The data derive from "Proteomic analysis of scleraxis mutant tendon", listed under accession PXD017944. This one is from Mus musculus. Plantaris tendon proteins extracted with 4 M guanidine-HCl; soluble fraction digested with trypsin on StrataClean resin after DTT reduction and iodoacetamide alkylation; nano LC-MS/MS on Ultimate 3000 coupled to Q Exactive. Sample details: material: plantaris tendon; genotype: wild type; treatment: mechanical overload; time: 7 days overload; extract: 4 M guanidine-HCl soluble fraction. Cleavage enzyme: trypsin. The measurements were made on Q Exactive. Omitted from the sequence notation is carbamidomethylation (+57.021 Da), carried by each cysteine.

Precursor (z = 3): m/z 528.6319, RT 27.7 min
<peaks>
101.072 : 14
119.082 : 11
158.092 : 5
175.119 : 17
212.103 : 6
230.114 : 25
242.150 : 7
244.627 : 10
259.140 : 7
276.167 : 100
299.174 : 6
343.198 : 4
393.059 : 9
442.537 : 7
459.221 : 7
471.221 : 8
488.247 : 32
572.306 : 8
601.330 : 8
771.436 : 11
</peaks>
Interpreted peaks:
175.119  y1+
276.167  y2+
488.247  y4+
244.627  y4++
601.330  y5+
771.436  y7+
230.114  b2+
459.221  b4+
572.306  b5+
158.092  y1-NH3+
259.140  y2-NH3+
471.221  y4-NH3+
212.103  b2-H2O+
242.150  QI internal
299.174  LQG internal
343.198  TQI internal
101.072  immonium Q
Match: TQTQILQGLIPDTR (very strong, 99%)
PTMs: none | Elemental formula: C68H118N20O23 | Calculated mass: 1582.8679 Da | Error: +3.8 ppm | Matched intensity: 91% | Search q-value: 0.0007 | Precursor neutral mass: 1582.874 Da | Residues whose order the peaks leave open: T1-Q2, T3-Q4, L6-Q7, G8-L9, P11-D12